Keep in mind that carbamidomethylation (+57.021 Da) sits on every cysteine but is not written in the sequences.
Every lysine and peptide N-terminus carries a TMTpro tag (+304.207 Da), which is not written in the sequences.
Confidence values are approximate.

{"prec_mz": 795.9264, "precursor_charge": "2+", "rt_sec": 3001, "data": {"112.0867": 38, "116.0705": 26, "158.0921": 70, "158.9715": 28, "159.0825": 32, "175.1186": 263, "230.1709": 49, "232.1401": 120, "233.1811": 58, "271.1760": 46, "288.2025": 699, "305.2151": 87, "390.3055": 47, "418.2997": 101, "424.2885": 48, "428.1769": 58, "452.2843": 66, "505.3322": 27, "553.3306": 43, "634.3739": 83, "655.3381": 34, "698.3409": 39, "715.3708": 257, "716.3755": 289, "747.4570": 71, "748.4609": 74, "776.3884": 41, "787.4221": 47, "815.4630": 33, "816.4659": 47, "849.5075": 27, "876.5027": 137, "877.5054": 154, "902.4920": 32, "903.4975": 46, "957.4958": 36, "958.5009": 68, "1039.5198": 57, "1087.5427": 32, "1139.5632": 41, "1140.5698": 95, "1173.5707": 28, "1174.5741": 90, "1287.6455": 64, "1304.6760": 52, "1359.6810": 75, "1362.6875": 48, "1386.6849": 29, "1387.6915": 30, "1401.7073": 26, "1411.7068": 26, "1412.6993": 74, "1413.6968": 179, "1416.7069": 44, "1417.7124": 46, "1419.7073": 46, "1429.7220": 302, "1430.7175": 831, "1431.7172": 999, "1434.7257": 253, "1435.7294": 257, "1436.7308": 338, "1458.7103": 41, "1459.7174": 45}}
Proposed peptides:
1. FTYVSLSQEGR [0.85]
Mods: only the fixed ones
Chemical formula: C65[13C]7H112N16[15N]2O22
Monoisotopic mass: 1589.8374 Da
Mass error: +0.5 ppm
Backbone bonds with an ion: 6 of 10
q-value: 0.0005
Taxon: Homo sapiens
Specificity: one end was not made by the enzyme
Peak assignments:
* 112.0867 = imm. R-NH3
* 158.0921 = y1-NH3
* 175.1186 = y1
* 232.1401 = y2
* 305.2151 = tag ion
* 424.2885 = a1
* 452.2843 = b1
* 553.3306 = b2
* 776.3884 = y7
* 815.4630 = b4
* 902.4920 = b5
* 1139.5632 = y10

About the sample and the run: Derived from Homo sapiens. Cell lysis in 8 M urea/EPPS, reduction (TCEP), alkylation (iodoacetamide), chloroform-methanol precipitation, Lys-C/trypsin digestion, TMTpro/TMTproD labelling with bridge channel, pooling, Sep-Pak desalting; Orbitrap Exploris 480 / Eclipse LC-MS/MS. Conditions of this sample: material: cells. The peptides result from digestion with trypsin. Fragmentation method: HCD.